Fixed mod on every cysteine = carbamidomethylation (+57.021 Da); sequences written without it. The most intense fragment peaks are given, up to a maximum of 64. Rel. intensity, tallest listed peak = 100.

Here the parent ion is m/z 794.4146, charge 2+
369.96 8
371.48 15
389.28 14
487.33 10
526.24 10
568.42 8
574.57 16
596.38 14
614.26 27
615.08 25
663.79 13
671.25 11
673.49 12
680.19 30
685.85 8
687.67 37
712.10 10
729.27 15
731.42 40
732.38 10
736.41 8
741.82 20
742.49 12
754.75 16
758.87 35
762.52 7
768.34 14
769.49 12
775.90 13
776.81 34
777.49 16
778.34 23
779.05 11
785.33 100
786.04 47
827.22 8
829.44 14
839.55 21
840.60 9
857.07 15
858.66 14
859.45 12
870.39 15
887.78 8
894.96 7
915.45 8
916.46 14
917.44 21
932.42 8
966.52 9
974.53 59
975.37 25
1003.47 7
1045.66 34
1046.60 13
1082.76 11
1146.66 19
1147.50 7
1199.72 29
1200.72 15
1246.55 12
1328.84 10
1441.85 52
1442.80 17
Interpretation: DVVQTAGSVDNIEIK 99%
Modified residues: none
Precursor error: -0.3 ppm
Share of listed intensity explained: 50%
Bond coverage: 9 of 14
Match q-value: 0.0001
Matched peaks: 389.28 = y3, 731.42 = y6, 917.44 = y8, 974.53 = y9, 1045.66 = y10, 1146.66 = y11, 687.67 = y13++, 614.26 = b6, 671.25 = b7, 1199.72 = b12, 1328.84 = b13, 1441.85 = b14, 526.24 = b5-NH3, 596.38 = b6-H2O, 839.55 = b9-H2O, 785.33 = parent-H2O++, 732.38 = y6 13C, 840.60 = b9-H2O 13C, 975.37 = y9 13C, 1046.60 = y10 13C, 1147.50 = y11 13C, 1200.72 = b12 13C, 1442.80 = b14 13C

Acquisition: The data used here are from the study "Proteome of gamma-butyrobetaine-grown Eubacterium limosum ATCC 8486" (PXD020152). The specimen is from Eubacterium limosum. Conditions of this sample: strain: ATCC 8486; genome: CP019962.1; material: cells; treatment: gamma-butyrobetaine as growth substrate; dose: 50 mM; medium: defined anaerobic low salt medium. Digested with trypsin. The instrument used was Orbitrap Fusion. Expect fragment mass errors of up to 0.5 m/z.